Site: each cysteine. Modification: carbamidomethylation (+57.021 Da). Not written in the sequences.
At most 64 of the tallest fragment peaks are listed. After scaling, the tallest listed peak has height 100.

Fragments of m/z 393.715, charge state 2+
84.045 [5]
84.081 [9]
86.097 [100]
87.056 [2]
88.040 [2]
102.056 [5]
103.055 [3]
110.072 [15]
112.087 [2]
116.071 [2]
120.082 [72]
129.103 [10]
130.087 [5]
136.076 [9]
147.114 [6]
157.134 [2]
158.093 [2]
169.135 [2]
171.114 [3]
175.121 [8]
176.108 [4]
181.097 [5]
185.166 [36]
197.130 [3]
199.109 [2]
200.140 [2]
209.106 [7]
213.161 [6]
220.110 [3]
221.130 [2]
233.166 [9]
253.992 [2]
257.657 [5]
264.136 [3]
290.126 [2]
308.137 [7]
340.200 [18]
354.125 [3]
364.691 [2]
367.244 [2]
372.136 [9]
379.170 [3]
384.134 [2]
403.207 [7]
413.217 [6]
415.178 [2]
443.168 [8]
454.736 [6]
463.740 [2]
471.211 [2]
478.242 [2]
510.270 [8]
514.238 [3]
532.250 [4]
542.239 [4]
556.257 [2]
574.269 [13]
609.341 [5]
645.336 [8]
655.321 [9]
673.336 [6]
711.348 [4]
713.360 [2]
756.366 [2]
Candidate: IVSM[+15.9949]HAL
Confidence in the match: 0.50
Close rivals: none close
Observed mass: 785.415 Da
Interpreted peaks: immonium L/I at 86.097, a2 at 185.166, y3 at 340.200, immonium H at 110.072, y5 at 574.269, b6 at 655.321, internal-SM[+15.9949]H at 372.136, y5-CH4SO at 510.270, internal-HA at 209.106, y6 at 673.336, b2 at 213.161, y6-CH4SO at 609.341, internal-SM[+15.9949]H-H2O at 354.125, y5-H2O at 556.257

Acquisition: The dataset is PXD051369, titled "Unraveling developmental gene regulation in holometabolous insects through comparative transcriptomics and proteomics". The biological source of the sample is Bombyx mori. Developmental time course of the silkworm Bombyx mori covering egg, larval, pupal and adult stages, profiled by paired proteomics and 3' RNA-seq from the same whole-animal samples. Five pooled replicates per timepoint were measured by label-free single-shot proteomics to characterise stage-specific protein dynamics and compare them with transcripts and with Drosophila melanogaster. The sample: material: whole animal; time: egg, freshly laid (white); stage: egg. Digestion enzyme: trypsin. For these measurements the instrument was Orbitrap Exploris 480 and fragmentation was done by HCD.